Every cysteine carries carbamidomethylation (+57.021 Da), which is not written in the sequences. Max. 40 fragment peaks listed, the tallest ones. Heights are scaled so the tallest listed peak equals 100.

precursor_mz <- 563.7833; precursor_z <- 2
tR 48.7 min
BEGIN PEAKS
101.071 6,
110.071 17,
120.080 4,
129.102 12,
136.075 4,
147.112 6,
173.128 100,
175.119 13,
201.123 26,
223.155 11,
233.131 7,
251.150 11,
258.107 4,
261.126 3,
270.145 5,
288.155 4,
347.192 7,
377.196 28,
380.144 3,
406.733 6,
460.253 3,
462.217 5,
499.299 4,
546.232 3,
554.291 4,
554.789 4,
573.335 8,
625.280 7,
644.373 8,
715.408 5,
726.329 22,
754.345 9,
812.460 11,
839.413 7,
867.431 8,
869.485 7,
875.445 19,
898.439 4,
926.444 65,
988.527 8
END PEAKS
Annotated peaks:
y1	147.112
y3	347.192
y4	462.217
y5	625.280
y6	726.329
y7	839.413
y8	926.444
b2	201.123
b3	288.155
y1-H2O	129.102
b3-H2O	270.145
a2	173.128
internal TYD	380.144
imm Y	136.075
Candidate peptides:
#1 TVSITYDAEK | 99%
Mods: none | Chemical formula: C49H79N11O19 | Theoretical neutral mass: 1125.5554 Da | Precursor mass error: -2.9 ppm | Explained intensity: 56% | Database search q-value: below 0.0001 | Precursor neutral mass: 1125.552 Da | Residues the ladder does not order: T1-V2, A8-E9

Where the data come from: Protease: trypsin. Run on Orbitrap Exploris 480, fragmented with HCD.